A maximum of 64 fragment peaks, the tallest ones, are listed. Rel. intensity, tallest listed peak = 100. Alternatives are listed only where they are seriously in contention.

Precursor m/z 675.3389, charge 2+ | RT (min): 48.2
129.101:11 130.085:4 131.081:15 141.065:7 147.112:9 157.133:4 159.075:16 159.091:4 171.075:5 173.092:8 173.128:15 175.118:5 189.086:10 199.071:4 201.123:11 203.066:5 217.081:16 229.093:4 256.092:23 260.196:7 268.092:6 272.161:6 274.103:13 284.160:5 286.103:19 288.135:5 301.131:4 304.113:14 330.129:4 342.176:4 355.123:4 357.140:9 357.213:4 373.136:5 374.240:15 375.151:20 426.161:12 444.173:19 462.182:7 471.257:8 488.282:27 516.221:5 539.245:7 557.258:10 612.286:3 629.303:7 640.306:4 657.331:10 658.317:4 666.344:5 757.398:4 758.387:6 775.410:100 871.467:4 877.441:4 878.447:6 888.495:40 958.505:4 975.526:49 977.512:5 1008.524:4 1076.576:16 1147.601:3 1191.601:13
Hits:
- KDAM[Oxidation]ITVDDGIR, 0.40
- other, 0.60
Measured neutral mass: 1348.663 Da
Annotated peaks: 175.118 [y1], 888.495 [y8], 775.410 [b7], 557.258 [y5-H2O], 657.331 [y6-NH3], 871.467 [y8-NH3], 658.317 [b6-H2O], 757.398 [b7-H2O], 758.387 [b7-NH3], 666.344 [p-H2O²⁺], 330.129 [int. VDD]

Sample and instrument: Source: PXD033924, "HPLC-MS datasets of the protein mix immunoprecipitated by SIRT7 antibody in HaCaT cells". The biological material was derived from Homo sapiens. Sample conditions: strain: HaCaT; material: keratinocyte cell lysate; medium: DMEM with 10% fetal bovine serum. Enzyme: trypsin. Tandem mass spectra were obtained on Orbitrap Fusion by means of HCD fragmentation.